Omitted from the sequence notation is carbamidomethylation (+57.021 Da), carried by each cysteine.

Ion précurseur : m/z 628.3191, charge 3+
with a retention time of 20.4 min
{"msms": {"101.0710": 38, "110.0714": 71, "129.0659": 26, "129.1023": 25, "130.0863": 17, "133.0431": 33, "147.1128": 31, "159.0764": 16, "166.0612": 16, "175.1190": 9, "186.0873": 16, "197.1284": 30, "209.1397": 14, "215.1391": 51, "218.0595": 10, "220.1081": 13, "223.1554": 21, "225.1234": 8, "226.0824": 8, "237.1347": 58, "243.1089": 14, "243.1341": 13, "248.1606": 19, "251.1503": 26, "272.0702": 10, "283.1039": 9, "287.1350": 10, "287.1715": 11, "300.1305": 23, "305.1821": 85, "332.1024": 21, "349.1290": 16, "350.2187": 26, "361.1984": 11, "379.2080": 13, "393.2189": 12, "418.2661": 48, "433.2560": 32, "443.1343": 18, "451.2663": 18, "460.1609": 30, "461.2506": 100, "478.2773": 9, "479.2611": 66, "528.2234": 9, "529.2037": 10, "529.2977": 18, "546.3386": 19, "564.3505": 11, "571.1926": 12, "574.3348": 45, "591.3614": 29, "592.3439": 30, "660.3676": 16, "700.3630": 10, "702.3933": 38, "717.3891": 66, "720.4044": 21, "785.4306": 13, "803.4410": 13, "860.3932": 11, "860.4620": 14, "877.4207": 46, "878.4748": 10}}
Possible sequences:
  EIVHIQTGQCGNQIGTK, probability 99%
Modifications: only the fixed ones
Elemental formula: C78H131N25O27S
Calculated monoisotopic mass: 1881.9367 Da
Mass error: -0.6 ppm
Explained intensity: 81%
Cleavages seen: 12 of 16
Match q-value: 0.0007
Identified fragments: 101.0710 imm Q; 110.0714 imm H; 129.1023 y1-H2O; 130.0863 y1-NH3; 133.0431 imm C(cam); 147.1128 y1; 159.0764 int(TG); 186.0873 int(GQ); 209.1397 int(VH-CO); 215.1391 a2; 218.0595 int(CG); 223.1554 int(HI-CO); 225.1234 b2-H2O; 237.1347 int(VH); 243.1089 int(NQ); 243.1341 b2; 248.1606 y2; 251.1503 int(HI); 287.1350 int(QTG); 287.1715 y3-H2O; 300.1305 int(GNQ); 305.1821 y3; 332.1024 int(CGN); 350.2187 int(IVH); 379.2080 int(HIQ); 418.2661 y4; 451.2663 a4; 460.1609 int(QCGN); 461.2506 b4-H2O; 478.2773 int(VHIQ); 479.2611 b4; 529.2977 y5-NH3; 564.3505 a5; 574.3348 b5-H2O; 592.3439 b5; 660.3676 y6; 700.3630 y7-NH3; 702.3933 b6-H2O; 717.3891 y7; 720.4044 b6; 803.4410 b7-H2O; 860.3932 y8-NH3; 860.4620 b8-H2O; 877.4207 y8; 878.4748 b8

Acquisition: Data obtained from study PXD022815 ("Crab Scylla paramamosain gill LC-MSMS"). Organism of origin: Scylla paramamosain. The digesting enzyme was trypsin. Fragmentation: HCD; instrument: Orbitrap Fusion Lumos.